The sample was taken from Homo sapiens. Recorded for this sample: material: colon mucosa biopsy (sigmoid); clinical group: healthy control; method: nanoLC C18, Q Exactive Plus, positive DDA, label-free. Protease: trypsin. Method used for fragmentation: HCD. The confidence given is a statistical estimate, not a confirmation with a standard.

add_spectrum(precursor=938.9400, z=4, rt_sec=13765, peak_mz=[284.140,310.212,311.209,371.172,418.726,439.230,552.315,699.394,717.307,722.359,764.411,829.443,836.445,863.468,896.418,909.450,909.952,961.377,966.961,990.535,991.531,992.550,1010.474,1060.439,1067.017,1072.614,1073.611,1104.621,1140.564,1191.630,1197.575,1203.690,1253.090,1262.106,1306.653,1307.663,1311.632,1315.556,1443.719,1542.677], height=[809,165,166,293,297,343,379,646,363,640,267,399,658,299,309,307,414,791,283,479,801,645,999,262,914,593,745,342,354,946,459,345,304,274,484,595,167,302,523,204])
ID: GLPWSC(cam)SVEDVQNFLSDC(cam)TIHDGAAGVHFIYTR as its M+1 isotope
ID confidence: highly likely
Runners-up: nothing close
PTMs: carbamidomethylation on C6 and carbamidomethylation on C18
Backbone bonds with an ion: 14 of 32
From protein: Heterogeneous nuclear ribonucleoprotein F (HNRNPF, P52597)
Protein positions: 17-49
Protein's organism: Homo sapiens
Order taken from the database: G1-Q12, C18-I20, G23-A25, G26-V27, Y31-R33
Fragment ions: int. PW at 284.140; int. PWS at 371.172; y(6)^2 at 418.726; y(3) at 439.230; y(4) at 552.315; y(5) at 699.394; int. PWSC(cam)SV at 717.307; y(13)^2 at 722.359; y(6) at 836.445; y(16)^2 at 909.450; y(16)^2+i at 909.952; y(17)^2 at 966.961; y(8) at 992.550; y(18)^2 at 1010.474; y(19)^2 at 1067.017; y(20)^2 at 1140.564; y(11) at 1191.630; y(21)^2 at 1197.575; y(22)-NH3^2 at 1253.090; y(12) at 1306.653; y(12)+i at 1307.663; y(13) at 1443.719